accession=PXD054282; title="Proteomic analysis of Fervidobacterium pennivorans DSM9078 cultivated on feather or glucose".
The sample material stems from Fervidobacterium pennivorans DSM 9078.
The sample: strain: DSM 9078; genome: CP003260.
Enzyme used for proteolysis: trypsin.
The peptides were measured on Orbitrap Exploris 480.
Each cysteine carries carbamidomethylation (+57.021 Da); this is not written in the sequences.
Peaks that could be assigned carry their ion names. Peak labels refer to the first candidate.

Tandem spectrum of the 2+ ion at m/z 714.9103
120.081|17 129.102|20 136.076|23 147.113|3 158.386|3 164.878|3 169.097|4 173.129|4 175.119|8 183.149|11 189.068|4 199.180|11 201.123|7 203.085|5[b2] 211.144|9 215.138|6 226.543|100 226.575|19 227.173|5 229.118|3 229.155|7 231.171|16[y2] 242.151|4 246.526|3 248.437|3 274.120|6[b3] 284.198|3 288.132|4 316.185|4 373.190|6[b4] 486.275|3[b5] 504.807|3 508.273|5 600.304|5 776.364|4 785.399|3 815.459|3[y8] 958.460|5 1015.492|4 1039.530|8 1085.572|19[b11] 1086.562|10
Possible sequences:
#1 MAAVLKGEVDAIVL 90%
Modified residues: none
Intensity explained: 15%
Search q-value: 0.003
Observed mass: 1427.806 Da
Termini: one end was not made by the enzyme
Order not fixed by the main ion series: M1-A2, G7-A11, V13-L14